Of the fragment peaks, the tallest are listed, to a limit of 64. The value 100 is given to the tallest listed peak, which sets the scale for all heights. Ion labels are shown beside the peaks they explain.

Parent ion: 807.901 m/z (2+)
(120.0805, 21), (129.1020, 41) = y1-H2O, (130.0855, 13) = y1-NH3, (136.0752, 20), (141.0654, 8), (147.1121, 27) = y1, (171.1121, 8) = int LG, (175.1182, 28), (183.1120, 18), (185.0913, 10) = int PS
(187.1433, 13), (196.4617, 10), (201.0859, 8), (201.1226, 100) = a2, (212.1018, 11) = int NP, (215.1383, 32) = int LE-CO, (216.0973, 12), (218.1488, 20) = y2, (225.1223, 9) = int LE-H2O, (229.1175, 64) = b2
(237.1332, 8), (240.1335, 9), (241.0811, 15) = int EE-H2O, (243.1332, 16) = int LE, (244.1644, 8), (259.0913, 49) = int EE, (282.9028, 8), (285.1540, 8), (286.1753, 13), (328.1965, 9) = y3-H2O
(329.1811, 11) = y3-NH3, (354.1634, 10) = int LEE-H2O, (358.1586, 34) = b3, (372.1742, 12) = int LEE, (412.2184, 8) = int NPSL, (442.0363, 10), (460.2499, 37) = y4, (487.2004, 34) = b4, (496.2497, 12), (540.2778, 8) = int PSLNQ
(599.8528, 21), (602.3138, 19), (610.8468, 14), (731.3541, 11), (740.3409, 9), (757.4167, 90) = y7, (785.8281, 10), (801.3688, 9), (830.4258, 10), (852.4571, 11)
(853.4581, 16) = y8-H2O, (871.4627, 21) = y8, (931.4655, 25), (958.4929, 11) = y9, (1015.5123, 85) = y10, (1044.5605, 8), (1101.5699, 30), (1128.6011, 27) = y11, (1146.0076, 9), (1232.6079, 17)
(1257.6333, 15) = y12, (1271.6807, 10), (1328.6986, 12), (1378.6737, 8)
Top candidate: DLEELGSNPSLNQAK (0.99)
Mods: none | Intensity explained: 65% | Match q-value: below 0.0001 | Protein: Dual E2 ubiquitin-conjugating enzyme/E3 ubiquitin-protein ligase BIRC6 (BIRC6, A0A671VE82) | Position in protein: 500-514 | Residues whose order the peaks leave open: D1-L2, P9-L11, N12-Q13

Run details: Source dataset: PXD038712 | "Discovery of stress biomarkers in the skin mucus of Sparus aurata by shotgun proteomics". The sample analysed here came from Sparus aurata. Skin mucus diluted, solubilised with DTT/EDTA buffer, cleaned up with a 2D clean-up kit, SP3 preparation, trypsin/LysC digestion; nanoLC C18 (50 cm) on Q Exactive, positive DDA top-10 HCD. Sample conditions: material: skin mucus; treatment: hypoxia. Proteins were digested with trypsin. Measured on Q Exactive.